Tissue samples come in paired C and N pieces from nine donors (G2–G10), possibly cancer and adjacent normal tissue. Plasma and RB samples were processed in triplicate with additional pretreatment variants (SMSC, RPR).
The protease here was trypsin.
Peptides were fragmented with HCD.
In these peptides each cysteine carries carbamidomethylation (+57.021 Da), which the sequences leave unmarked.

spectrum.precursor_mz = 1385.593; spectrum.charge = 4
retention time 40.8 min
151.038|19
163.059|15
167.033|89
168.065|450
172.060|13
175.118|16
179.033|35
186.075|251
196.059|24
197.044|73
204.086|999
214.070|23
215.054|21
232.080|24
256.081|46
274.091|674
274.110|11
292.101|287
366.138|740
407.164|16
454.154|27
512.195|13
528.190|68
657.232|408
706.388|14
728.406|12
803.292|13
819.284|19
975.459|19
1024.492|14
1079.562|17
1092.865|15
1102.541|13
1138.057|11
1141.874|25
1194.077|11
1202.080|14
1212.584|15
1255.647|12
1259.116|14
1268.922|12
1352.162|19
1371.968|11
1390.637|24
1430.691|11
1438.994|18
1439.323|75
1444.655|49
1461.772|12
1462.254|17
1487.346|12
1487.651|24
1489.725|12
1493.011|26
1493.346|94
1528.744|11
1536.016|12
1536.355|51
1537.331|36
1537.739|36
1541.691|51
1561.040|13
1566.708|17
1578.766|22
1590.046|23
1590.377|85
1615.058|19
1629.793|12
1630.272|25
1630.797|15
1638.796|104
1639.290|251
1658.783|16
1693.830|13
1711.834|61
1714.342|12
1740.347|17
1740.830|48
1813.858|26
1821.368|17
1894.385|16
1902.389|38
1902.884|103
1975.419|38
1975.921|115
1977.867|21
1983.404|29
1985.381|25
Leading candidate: VN(HexNAc2Hex10Fuc1NeuAc1)GTWLQAGVVSWGEGCAQPNRPGIYTR selected as M+2
Assignment confidence: fairly confident, 90%
Formula: C228H358N44O112S | Intensity explained: 73%
Fragment matches: 168.065 = HexNAc-2H2O oxonium; 175.118 = y1; 186.075 = HexNAc-H2O oxonium; 204.086 = HexNAc oxonium; 274.091 = NeuAc-H2O oxonium; 292.101 = NeuAc oxonium; 366.138 = HexHexNAc oxonium; 512.195 = HexHexNAcFuc oxonium; 528.190 = Hex2HexNAc oxonium; 657.232 = HexHexNAcNeuAc oxonium; 706.388 = y6; 1024.492 = y18++; 1092.865 = Y1+++; 1102.541 = y20++; 1138.057 = y21++; 1202.080 = y22++; 1255.647 = y11-NH3; 1430.691 = y26++; 1489.725 = y13; 1638.796 = Y1++; 1639.290 = Y1++ M+1; 1658.783 = y15-NH3; 1711.834 = Y1+Fuc++; 1740.347 = Y2++; 1821.368 = Y3++; 1902.389 = Y4++; 1902.884 = Y4++ M+1; 1983.404 = Y5++